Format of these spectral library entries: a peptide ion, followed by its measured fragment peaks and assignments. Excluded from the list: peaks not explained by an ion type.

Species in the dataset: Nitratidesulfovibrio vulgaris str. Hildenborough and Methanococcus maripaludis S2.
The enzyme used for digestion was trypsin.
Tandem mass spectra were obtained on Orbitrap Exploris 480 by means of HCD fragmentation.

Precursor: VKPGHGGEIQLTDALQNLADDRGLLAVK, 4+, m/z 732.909
<pre>
  101.071: 7 [imm. Q]
  110.072: 5 [imm. H]
  129.103: 100 [y1-18]
  130.087: 5 [y1-17]
  147.113: 12 [y1]
  228.172: 16 [b2]
  242.151: 4 [int(IQ)]
  246.182: 7 [y2]
  288.120: 6 [int(TDA)]
  292.142: 4 [int(PGH)]
  317.220: 6 [y3]
  436.274: 4 [y8^2]
  438.242: 5 [b9^2]
  502.272: 28 [b10^2]
  535.228: 7 [int(PGHGGE)]
  558.816: 11 [b11^2]
  609.337: 4 [b12^2]
  642.870: 12 [y12^2]
  666.851: 5 [b13^2]
  667.354: 5 [b13^2+i]
  698.389: 8 [y13-17^2]
  698.892: 8 [y13-17^2+i]
  702.372: 5 [b14^2]
  706.899: 17 [y13^2]
  756.519: 4 [y7]
  762.391: 7 [b8]
  763.441: 17 [y14^2]
  798.961: 22 [y15^2]
  849.794: 4 [y24^3]
  850.126: 7 [y24^3+i]
  856.475: 36 [y16^2]
  875.475: 13 [b9]
  895.152: 5 [b26^3]
  895.481: 13 [b26^3+i]
  898.490: 4 [y17-17^2]
  901.151: 27 [y26^3]
  907.001: 50 [y17^2]
  963.541: 31 [y18^2]
  1003.533: 12 [b10]
  1019.059: 5 [y19-17^2]
  1027.576: 5 [y19^2]
  1028.073: 8 [y19^2+i]
  1057.602: 7 [y10]
  1116.623: 4 [b11]
  1170.701: 4 [y11]
  1284.731: 6 [y12]
</pre>
Probability correct: 99%

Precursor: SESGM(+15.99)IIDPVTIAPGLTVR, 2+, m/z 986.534
<pre>
  175.120: 13 [y1]
  261.127: 4 [int(M(+15.99)I)]
  292.098: 13 [int(SGM(+15.99))]
  405.182: 10 [int(SGM(+15.99)I)]
  444.176: 5 [b5-64]
  490.162: 13 [b5-18]
  508.172: 23 [b5]
  557.256: 8 [b6-64]
  593.263: 12 [a6]
  603.243: 15 [b6-18]
  621.257: 19 [b6]
  642.397: 43 [y6]
  670.345: 6 [b7-64]
  706.347: 4 [a7]
  713.434: 33 [y7]
  716.333: 7 [b7-18]
  734.336: 7 [b7]
  785.377: 7 [b8-64]
  826.523: 11 [y8]
  849.375: 12 [b8]
  927.567: 21 [y9]
  954.526: 4 [precursor-64^2]
  1026.635: 4 [y10]
  1123.689: 100 [y11]
  1238.716: 58 [y12]
  1351.806: 28 [y13]
  1352.800: 28 [y13+i]
</pre>
Probability correct: 99%

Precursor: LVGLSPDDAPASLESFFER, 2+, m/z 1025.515
<pre>
  120.081: 63 [imm. F]
  175.120: 48 [y1]
  185.166: 40 [a2]
  213.161: 28 [b2]
  270.183: 43 [b3]
  685.335: 20 [y5]
  834.396: 16 [y15^2]
  1014.497: 16 [y8]
  1182.585: 100 [y10]
  1253.638: 26 [y11]
  1580.753: 48 [y14]
  1667.775: 21 [y15]
</pre>
Probability correct: 99%